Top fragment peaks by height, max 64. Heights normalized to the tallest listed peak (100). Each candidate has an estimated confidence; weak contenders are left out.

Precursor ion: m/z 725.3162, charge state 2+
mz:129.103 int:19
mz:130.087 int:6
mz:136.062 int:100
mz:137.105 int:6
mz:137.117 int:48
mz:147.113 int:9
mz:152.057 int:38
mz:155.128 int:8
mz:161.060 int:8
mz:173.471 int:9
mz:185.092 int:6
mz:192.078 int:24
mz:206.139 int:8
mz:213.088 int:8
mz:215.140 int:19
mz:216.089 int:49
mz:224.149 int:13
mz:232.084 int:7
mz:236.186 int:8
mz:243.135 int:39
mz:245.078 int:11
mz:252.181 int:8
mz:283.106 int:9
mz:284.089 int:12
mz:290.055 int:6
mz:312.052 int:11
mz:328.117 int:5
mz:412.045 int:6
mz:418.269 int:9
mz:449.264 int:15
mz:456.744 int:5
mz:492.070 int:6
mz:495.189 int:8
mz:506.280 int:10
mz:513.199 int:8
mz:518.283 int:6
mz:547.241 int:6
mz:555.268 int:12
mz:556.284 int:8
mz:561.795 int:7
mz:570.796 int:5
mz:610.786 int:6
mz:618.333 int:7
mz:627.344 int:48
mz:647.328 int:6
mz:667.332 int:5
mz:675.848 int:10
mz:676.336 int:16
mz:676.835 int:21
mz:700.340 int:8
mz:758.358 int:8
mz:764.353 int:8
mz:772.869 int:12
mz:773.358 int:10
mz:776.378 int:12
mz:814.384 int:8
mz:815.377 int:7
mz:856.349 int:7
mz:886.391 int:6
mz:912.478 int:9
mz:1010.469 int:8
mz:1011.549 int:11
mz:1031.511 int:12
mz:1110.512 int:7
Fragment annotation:
- 137.12: y1-H2O
- 243.14: b2
- 676.84: precursor-H3PO4(2+) M+1
- 215.14: a2
- 676.34: precursor-H3PO4(2+)
- 449.26: y4-H3PO4
- 224.15: y2-H3PO4
- 555.27: y9-H3PO4(2+)
- 155.13: y1
- 1010.47: y8-H3PO4
- 1110.51: b9-H2O
- 547.24: y4
- 886.39: b7-NH3
Candidate sequences:
* IEVK(+8)EES(ph)PQS(ph)K(+8) (99%)
Mods: a heavy SILAC label on K4, phosphorylation on S7, phosphorylation on S10 and a heavy SILAC label on K11
Error: +0.4 ppm
Intensity explained: 25%
Bond coverage: 3 of 10
Organism: Homo sapiens
Residues whose order the peaks leave open: I1-E2, V3-S7, P8-S10

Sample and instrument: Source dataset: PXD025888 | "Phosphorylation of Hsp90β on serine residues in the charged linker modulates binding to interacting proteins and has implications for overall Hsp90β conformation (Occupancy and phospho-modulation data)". organism=Homo sapiens. Instrument | Orbitrap Fusion.